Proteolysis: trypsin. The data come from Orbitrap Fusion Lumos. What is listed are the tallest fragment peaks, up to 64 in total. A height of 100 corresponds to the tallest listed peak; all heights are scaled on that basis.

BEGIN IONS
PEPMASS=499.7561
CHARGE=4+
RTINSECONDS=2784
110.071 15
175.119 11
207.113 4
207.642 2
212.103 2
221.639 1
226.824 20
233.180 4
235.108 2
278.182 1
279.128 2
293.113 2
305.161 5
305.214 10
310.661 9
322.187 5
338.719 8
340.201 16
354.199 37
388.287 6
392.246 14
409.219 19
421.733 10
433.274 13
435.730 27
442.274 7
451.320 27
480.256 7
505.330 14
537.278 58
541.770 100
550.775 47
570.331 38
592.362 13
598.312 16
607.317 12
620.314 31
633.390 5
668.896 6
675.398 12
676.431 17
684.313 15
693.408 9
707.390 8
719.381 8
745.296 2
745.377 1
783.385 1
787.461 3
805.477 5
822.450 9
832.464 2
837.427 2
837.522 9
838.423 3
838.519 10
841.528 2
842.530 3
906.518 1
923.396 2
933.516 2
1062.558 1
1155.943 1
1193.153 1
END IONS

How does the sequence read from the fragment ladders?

Neutral mass 1994.995 Da (precursor m/z 499.7561, 4+).

y ions: C-terminus first, starting mass water plus a proton (19.018):
y1 175.119: +156.101 = R
y2 322.187: +147.068 = F
y3 409.219: +87.032 = S
y4 480.256: +71.037 = A
y5 537.278: +57.022 = G
y6 684.313: +147.035 = M(+15.99)
y7 783.385: +99.072 = V
Gap from the last y ion to MH+: 1212.62 = residues left unassigned

b ions: N-terminus first, starting mass one proton (1.007):
b1 433.274: +432.267 = Q with the terminal +304.21
b2 570.331: +137.057 = H
b3 707.390: +137.059 = H

Across the two ladders, b 707.390 to the complement of y 783.385: 506.23 = residues left unassigned

These steps get as far as (+304.21)-QHH[506.23 Da]VM(+15.99)GASFR, leaving the gaps open.

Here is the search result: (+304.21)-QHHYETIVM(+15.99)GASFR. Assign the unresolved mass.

506.23 Da is YETI, whose residues add up to 506.238.
Its calculated mass is 1994.996 Da, and the precursor gives 1994.995.

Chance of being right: 0.99
Peaks accounted for: 110.071 imm(H); 175.119 y1; 207.113 int SF-CO; 235.108 int SF; 293.113 int YE; 305.161 y2-NH3; 305.214 cleaved tag; 322.187 y2; 354.199 b3++; 409.219 y3; 433.274 b1; 435.730 b4++; 480.256 y4; 537.278 y5; 541.770 b6-H2O++; 550.775 b6++; 570.331 b2; 598.312 b7-H2O++; 607.317 b7++; 620.314 y6-CH4SO; 684.313 y6; 707.390 b3; 719.381 y7-CH4SO; 783.385 y7; 832.464 y8-CH4SO; 933.516 y9-CH4SO; 1062.558 y10-CH4SO